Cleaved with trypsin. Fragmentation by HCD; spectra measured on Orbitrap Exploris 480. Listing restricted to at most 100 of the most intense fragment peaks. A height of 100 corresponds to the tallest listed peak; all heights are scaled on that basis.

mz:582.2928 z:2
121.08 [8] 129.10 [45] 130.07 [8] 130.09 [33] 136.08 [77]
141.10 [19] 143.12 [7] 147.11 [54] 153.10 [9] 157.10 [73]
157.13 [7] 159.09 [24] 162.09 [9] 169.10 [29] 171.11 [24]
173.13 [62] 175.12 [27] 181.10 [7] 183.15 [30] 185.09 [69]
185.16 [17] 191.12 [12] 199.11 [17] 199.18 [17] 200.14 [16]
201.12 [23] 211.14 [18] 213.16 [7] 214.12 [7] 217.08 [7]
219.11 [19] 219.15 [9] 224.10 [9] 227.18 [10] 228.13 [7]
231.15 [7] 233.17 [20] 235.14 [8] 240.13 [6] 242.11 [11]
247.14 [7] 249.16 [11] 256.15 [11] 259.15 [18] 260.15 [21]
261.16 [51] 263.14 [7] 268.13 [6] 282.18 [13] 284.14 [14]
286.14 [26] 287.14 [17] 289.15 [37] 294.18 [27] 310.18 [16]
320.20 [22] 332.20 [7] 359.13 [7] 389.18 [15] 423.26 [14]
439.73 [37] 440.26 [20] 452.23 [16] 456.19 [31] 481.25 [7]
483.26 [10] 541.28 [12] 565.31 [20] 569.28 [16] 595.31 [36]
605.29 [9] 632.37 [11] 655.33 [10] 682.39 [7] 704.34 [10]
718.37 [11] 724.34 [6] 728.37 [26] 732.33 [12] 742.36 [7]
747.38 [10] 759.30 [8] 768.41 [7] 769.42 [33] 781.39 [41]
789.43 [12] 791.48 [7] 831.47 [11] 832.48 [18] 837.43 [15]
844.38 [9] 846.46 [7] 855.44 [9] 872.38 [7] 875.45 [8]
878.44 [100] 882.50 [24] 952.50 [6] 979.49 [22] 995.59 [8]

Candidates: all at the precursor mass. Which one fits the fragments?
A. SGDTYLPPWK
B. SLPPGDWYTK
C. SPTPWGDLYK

Option C.

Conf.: almost certain
Explained peaks: {"y7": 878.44, "immonium Y": 136.08, "a2": 157.10, "b2": 185.09, "y1": 147.11, "y1-H2O": 129.10, "y6": 781.39, "y7^2": 439.73, "y5-H2O^2": 289.15, "y5": 595.31, "y1-NH3": 130.09, "internal-PWGD": 456.19, "b3": 286.14, "immonium W": 159.09, "y8": 979.49, "b5": 569.28, "y2": 310.18, "y3": 423.26, "internal-PWGDLY": 732.33, "a5": 541.28, "y8-H2O^2": 481.25, "b3-H2O": 268.13}